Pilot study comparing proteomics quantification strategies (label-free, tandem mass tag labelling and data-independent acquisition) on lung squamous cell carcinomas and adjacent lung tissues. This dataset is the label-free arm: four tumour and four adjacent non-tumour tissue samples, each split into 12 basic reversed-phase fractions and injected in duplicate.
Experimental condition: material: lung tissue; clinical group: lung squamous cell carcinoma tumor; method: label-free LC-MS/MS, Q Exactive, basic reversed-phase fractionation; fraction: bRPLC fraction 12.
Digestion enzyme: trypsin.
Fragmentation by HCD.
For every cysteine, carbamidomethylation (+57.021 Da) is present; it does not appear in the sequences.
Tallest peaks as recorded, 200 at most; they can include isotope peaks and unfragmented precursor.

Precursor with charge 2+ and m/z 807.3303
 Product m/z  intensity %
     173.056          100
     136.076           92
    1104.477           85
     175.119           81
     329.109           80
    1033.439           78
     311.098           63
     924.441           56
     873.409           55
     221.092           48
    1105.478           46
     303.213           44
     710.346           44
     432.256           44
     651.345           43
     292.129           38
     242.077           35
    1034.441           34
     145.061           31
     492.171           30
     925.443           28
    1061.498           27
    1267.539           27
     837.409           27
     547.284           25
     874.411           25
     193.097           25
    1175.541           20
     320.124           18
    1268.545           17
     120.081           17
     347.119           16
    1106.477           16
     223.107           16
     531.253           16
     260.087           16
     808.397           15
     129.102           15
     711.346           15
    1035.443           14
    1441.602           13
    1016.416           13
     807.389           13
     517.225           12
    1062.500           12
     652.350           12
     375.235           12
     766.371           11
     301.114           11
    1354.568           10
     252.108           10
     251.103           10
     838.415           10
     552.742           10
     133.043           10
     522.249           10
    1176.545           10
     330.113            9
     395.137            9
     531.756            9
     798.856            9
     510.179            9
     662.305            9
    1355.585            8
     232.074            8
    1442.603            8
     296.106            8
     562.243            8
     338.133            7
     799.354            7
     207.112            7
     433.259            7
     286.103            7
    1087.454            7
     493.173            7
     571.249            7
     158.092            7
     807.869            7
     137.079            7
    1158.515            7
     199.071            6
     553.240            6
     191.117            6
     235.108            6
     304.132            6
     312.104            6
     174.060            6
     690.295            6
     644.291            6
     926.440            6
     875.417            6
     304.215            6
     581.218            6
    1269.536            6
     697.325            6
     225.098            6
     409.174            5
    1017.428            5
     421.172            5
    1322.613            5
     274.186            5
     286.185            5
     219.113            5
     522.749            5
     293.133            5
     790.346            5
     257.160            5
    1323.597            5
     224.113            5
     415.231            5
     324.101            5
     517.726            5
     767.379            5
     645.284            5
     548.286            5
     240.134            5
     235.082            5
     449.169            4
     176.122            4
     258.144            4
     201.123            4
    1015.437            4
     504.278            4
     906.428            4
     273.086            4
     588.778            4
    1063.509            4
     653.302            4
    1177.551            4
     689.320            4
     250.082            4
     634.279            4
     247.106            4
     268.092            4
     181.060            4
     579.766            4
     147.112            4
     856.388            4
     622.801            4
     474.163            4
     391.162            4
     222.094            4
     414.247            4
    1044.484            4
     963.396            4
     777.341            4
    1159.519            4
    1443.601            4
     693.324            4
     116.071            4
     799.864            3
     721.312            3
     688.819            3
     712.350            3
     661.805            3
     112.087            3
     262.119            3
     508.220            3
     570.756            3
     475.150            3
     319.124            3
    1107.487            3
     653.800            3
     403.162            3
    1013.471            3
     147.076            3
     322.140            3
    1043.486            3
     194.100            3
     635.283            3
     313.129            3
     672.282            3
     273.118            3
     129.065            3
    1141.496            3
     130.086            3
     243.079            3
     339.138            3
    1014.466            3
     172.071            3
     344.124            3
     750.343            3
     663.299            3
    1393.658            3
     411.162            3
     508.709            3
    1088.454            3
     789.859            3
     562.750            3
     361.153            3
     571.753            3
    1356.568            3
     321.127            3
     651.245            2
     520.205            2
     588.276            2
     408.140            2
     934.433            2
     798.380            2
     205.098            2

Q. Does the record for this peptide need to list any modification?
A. Yes, the peptide is modified: carbamylation on the N-terminus.

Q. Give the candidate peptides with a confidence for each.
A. [+43.0058]-ESSYACYYDEKR (almost certain)

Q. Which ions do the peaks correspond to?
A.
  173.056 b1
  136.076 imm(Y)
  1104.477 y8
  175.119 y1
  329.109 b3-H2O
  1033.439 y7
  873.409 y6
  1105.478 y8 M+1
  303.213 y2
  710.346 y5
  432.256 y3
  242.077 b2-H2O
  1034.441 y7 M+1
  145.061 a1
  492.171 b4-H2O
  1267.539 y9
  547.284 y4
  874.411 y6 M+1
  320.124 int. SSY-H2O
  1268.545 y9 M+1
  347.119 b3
  1106.477 y8 M+2
  223.107 int. SY-CO
  260.087 b2
  711.346 y5 M+1
  1035.443 y7 M+2
  1441.602 y11
  1016.416 y7-NH3
  517.225 y7^2
  1354.568 y10
  251.103 int. SY
  552.742 y8^2
  133.043 imm(C(cam))
  330.113 b3-H2O M+1
  395.137 int. YAC
  510.179 b4
  232.074 int. AC
  1442.603 y11 M+1
  296.106 int. CY-CO
  338.133 int. SSY
  207.112 int. YA-CO
  433.259 y3 M+1
  1087.454 y8-NH3
  493.173 b4-H2O M+1
  158.092 y1-NH3
  137.079 imm(Y) M+1
  553.240 y8^2 M+1
  235.108 int. YA
  174.060 b1 M+1
  875.417 y6 M+2
  304.215 y2 M+1
  581.218 b5
  409.174 int. SSYA
  1017.428 y7-NH3 M+1
  286.185 y2-NH3
  224.113 int. SY-CO M+1
  415.231 y3-NH3
  324.101 int. CY
  517.726 y7^2 M+1
  548.286 y4 M+1
  240.134 int. EK-H2O
  176.122 y1 M+1
  258.144 int. EK
  1015.437 y7-H2O
  634.279 y9^2
  856.388 y6-NH3
  414.247 y3-H2O
  1443.601 y11 M+2
  693.324 y5-NH3
  721.312 y11^2
  712.350 y5 M+2
  112.087 imm(R-NH3)
  508.220 y7-H2O^2
  319.124 a3
  1107.487 y8 M+3
  322.140 int. SYA
  243.079 b2-H2O M+1
  339.138 int. SSY M+1
  508.709 y7-NH3^2
  1088.454 y8-NH3 M+1
  321.127 int. SSY-H2O M+1
  408.140 int. YDE

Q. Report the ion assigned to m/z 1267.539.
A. Assignment for m/z 1267.539: y9, i.e. the last 9 residues (YACYYDEKR), charge 1+.

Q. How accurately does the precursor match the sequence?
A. The error is -0.2 ppm, given a calculated m/z of 807.3305.

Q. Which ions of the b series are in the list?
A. b1, b2, b3, b4 and b5.

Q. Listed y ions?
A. y1, y2, y3, y4, y5, y6, y7, y8, y9, y10 and y11.